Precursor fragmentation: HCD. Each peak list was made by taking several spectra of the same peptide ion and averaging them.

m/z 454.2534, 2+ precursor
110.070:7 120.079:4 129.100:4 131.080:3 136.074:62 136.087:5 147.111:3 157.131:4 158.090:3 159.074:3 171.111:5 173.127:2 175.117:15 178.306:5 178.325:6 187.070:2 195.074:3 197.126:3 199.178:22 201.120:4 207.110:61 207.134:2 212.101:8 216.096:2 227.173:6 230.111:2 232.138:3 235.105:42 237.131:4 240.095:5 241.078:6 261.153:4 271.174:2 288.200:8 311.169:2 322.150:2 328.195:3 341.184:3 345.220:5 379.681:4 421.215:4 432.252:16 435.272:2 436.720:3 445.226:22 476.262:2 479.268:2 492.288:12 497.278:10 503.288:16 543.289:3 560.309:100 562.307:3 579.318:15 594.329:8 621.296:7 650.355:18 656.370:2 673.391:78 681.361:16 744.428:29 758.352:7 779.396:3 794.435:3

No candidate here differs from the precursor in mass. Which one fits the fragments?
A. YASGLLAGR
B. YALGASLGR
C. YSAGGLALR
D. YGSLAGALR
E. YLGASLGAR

It's B: YALGASLGR. Matched b and y ions stand at 6 for A, 9 for B, 4 for C, 4 for D and 3 for E.

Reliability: 99%
Fragment matches: 560.309 = y(6), 673.391 = y(7), 136.074 = imm(Y), 207.110 = a(2), 235.105 = b(2), 744.428 = y(8), 503.288 = y(5), 432.252 = y(4), 175.117 = y(1), 171.111 = internal LG, 345.220 = y(3), 201.120 = internal SL, 131.080 = internal AS-CO, 159.074 = internal AS, 158.090 = y(1)-NH3, 232.138 = y(2), 328.195 = y(3)-NH3, 173.127 = internal SL-CO, 656.370 = y(7)-NH3, 216.096 = internal GAS